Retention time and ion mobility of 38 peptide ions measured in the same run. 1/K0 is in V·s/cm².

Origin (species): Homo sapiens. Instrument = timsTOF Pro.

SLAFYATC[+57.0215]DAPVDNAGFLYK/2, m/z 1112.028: 80.0 min, 1/K0 1.262
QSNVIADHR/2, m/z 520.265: 11.1 min, 1/K0 0.853
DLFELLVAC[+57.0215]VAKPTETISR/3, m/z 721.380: 103.1 min, 1/K0 0.902
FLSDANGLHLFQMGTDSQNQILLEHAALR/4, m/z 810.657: 84.8 min, 1/K0 1.050
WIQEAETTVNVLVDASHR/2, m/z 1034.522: 75.2 min, 1/K0 1.311
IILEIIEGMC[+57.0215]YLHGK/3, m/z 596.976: 87.4 min, 1/K0 0.908
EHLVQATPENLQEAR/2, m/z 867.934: 36.4 min, 1/K0 1.087
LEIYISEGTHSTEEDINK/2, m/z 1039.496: 49.7 min, 1/K0 1.208
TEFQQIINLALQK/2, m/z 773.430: 86.9 min, 1/K0 1.040
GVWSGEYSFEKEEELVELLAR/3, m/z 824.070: 97.4 min, 1/K0 1.047
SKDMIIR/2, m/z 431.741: 19.1 min, 1/K0 0.793
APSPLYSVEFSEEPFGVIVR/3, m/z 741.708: 94.9 min, 1/K0 1.013
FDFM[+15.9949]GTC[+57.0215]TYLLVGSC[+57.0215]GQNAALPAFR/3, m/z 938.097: 92.8 min, 1/K0 1.154
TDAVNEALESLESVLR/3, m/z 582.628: 105.1 min, 1/K0 0.845
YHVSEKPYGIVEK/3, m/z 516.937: 30.9 min, 1/K0 0.857
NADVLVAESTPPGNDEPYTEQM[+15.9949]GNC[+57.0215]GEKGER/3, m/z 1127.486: 46.7 min, 1/K0 1.069
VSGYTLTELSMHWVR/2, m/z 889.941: 72.2 min, 1/K0 1.163
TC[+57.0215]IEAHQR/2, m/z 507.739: 0.2 min, 1/K0 0.834
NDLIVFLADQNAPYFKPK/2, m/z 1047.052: 82.7 min, 1/K0 1.284
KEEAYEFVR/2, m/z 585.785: 30.7 min, 1/K0 0.914
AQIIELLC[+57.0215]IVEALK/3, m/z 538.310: 108.1 min, 1/K0 0.852
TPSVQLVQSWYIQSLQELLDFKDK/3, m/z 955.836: 108.4 min, 1/K0 1.134
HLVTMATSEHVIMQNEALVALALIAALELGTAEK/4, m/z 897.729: 113.0 min, 1/K0 1.159
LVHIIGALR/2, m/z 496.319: 43.6 min, 1/K0 0.867
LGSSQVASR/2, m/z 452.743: 15.3 min, 1/K0 0.770
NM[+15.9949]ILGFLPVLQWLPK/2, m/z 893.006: 109.9 min, 1/K0 1.128
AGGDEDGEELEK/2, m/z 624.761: 21.1 min, 1/K0 0.915
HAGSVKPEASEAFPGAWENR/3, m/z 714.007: 41.6 min, 1/K0 0.975
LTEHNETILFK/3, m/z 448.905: 40.0 min, 1/K0 0.758
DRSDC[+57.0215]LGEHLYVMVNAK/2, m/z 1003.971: 54.9 min, 1/K0 1.188
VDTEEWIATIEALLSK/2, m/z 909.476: 111.6 min, 1/K0 1.109
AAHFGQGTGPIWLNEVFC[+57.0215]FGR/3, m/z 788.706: 93.0 min, 1/K0 0.935
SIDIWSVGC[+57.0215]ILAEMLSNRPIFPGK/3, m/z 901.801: 113.7 min, 1/K0 1.020
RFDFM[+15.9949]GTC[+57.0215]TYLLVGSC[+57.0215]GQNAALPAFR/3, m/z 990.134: 84.2 min, 1/K0 1.185
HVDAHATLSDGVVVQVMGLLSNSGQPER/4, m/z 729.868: 88.8 min, 1/K0 1.045
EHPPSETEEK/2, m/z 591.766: 2.9 min, 1/K0 0.905
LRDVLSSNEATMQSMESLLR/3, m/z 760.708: 79.2 min, 1/K0 0.931
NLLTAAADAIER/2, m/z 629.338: 73.3 min, 1/K0 0.953